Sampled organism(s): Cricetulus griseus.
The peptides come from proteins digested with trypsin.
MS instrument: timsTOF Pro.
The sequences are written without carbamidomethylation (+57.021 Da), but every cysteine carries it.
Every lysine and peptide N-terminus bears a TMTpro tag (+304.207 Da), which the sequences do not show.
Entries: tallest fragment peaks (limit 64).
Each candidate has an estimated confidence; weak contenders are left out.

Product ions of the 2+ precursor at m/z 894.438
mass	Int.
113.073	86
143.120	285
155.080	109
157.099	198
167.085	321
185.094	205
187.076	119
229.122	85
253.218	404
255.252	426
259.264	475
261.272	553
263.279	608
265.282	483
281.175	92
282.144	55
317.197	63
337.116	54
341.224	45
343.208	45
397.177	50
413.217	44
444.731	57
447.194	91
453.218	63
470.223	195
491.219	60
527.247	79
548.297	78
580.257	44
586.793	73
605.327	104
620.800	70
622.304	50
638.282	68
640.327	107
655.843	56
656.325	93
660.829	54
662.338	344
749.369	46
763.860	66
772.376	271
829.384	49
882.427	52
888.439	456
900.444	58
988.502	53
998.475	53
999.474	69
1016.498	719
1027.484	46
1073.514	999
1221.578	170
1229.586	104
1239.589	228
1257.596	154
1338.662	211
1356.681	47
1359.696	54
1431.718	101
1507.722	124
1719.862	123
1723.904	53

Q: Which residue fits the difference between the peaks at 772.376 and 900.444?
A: They sit 128.068 apart, and that matches glutamine (Q) (residue mass 128.059).

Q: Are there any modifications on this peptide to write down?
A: Modifications to report: none.

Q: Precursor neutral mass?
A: The m/z less the proton mass (1.00728), all multiplied by 2, is 1786.861 Da.

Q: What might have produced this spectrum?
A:
- NEGGPEQGPSVEGLN (confident)

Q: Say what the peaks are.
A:
  229.122 y2-NH3
  470.223 internal-PSVEG
  548.297 b2
  605.327 b3
  662.338 b4
  772.376 y8
  882.427 y9-H2O
  888.439 b6
  900.444 y9
  988.502 a7
  998.475 b7-H2O
  999.474 b7-NH3
  1016.498 b7
  1073.514 b8
  1239.589 b10-H2O
  1257.596 b10
  1338.662 b11-H2O
  1356.681 b11

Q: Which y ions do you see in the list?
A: y8 and y9.

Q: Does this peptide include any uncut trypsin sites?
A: None.

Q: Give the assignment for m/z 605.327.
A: At m/z 605.327: b3, corresponding to the first 3 residues (NEG), charge 1+.